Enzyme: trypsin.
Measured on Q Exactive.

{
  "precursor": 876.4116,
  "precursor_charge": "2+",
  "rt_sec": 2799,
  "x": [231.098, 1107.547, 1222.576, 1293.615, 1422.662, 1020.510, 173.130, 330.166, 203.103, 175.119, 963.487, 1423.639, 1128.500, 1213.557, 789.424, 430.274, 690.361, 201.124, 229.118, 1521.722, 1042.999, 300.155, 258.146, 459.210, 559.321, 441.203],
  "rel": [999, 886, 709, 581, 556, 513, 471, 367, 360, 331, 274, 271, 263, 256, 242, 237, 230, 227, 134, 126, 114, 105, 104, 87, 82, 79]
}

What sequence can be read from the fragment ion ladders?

The neutral mass is 1750.809 Da for the 2+ precursor at m/z 876.4116.

y series from the C-terminal end, starting value H2O + H+ (19.018):
y1 175.119: +156.101 = R
y? 430.274: +255.155 = a gap that may be R + V (this step gives no order)
y? 559.321: +129.047 = E
y? 690.361: +131.040 = M
y? 789.424: +99.063 = V
y? 963.487: +174.063 = a gap consistent with S + S
y? 1020.510: +57.023 = G
y? 1107.547: +87.037 = S
y? 1222.576: +115.029 = D
y? 1293.615: +71.039 = A
y? 1422.662: +129.047 = E
y? 1521.722: +99.060 = V
From: last y ion; to: whole peptide (MH+); difference: 230.09 = a gap that may be E + T, or M + V (this step gives no order)

b ions in order from the N-terminus, measured from a proton (1.007):
b2 231.098: +230.091 = a gap that may be E + T, or M + V (this step gives no order)
b3 330.166: +99.068 = V
b4 459.210: +129.044 = E

Sequence with mass gaps: <230.091>VEADSG<174.063>VME<255.155>R.

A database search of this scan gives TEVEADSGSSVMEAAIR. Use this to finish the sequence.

230.091 Da is TE, whose residues add up to 230.090.
174.063 Da is SS, whose residues add up to 174.064.
255.155 Da is AAI, whose residues add up to 255.158.
The whole peptide comes to 1750.804 Da, against 1750.809 measured.

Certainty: 0.99
What each peak is: {"231.098": "b2", "1107.547": "y11", "1222.576": "y12", "1293.615": "y13", "1422.662": "y14", "1020.510": "y10", "330.166": "b3", "203.103": "a2", "175.119": "y1", "963.487": "y9", "789.424": "y7", "430.274": "y4", "690.361": "y6", "201.124": "EV-CO internal", "229.118": "EV internal", "1521.722": "y15", "300.155": "VEA internal", "459.210": "b4", "559.321": "y5", "441.203": "b4-H2O"}